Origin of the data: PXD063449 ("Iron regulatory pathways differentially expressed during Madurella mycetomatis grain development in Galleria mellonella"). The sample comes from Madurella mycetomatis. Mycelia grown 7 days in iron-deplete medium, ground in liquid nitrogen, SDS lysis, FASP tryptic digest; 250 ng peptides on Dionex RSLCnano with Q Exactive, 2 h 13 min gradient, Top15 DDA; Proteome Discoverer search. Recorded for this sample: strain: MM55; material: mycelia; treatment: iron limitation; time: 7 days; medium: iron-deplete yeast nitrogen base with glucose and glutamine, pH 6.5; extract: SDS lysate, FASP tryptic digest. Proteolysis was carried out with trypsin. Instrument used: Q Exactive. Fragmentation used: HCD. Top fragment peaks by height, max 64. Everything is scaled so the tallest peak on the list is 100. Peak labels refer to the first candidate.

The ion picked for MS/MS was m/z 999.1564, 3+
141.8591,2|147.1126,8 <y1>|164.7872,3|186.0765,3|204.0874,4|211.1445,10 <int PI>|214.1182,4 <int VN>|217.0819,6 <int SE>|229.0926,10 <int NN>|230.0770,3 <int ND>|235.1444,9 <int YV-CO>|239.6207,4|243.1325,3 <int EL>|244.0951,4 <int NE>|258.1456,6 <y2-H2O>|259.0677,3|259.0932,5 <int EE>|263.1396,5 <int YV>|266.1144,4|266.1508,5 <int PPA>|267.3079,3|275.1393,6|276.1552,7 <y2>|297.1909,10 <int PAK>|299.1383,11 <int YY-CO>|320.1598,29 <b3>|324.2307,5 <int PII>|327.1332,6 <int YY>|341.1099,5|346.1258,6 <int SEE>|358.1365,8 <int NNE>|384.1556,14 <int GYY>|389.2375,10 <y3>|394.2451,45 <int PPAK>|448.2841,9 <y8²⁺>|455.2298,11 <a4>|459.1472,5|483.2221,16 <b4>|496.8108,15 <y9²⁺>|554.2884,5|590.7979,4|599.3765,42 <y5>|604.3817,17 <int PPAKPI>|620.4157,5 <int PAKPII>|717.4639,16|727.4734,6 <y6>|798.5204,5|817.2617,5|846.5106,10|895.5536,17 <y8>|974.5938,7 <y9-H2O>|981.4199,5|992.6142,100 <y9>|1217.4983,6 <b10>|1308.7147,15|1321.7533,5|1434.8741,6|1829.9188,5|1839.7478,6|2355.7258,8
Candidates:
1. VGYYVNNEYDSEELVNDPPAKPIIEK (90%)
Modified residues: none | Chemical formula: C135H203N31O46 | Protein's organism: Madurella mycetomatis | Stretches of unproven order: V1-Y3, V5-D10, S11-D17, P19-A20, P22-I23